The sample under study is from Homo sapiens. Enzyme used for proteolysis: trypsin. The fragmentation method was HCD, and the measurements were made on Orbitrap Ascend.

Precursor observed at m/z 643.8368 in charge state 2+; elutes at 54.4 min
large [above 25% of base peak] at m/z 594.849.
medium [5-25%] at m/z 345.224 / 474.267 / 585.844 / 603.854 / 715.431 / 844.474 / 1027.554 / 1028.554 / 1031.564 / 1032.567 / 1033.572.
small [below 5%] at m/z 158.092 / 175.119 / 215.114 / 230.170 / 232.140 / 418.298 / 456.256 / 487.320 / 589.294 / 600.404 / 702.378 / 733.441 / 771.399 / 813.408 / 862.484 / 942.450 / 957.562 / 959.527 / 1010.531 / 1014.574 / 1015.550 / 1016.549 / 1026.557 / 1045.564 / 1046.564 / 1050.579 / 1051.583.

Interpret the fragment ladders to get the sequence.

Precursor m/z = 643.8368, charge = 2+, neutral mass = 1285.659 Da.

We read the y series from the C-terminus, starting from water plus a proton (19.018):
y1 175.119: +156.101 = R
y2 232.140: +57.021 = G
y3 345.224: +113.084 = L/I
y4 474.267: +129.043 = E
y5 589.294: +115.027 = D
y6 702.378: +113.084 = L/I
Mass difference, last y ion to MH+: 584.29 = residues left unassigned

b ladder (N-terminus first), start = proton (1.007):
b1 418.298: +417.291 = L/I with the terminal +304.21
b? 813.408: +395.110 = residues left unassigned
b? 942.450: +129.042 = E
From the final b ion to the full peptide (MH+, water subtracted): 326.21 = residues left unassigned

From b 418.298, y 702.378 and the neutral mass: 167.00 = S(+79.97)

This spectrum was matched to [TMTpro]-LS[Phospho]LDELGR, which has a computed mass of 1285.660 Da. The ladders do not distinguish L from I.

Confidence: 0.99
Interpreted peaks:
175.12  y1 +R
232.14  y2 +G
345.22  y3 +L
474.27  y4 +E
589.29  y5 +D
702.38  y6 +L
418.30  b1 +[TMTpro]-L
813.41  b4 +S[Phospho]LD
942.45  b5 +E
158.09  y1-NH3
215.11  y2-NH3
456.26  y4-H2O
771.40  y7-H3PO4
487.32  b2-H3PO4
600.40  b3-H3PO4
715.43  b4-H3PO4
844.47  b5-H3PO4
957.56  b6-H3PO4
1014.57  b7-H3PO4
594.85  precursor-H3PO4^2+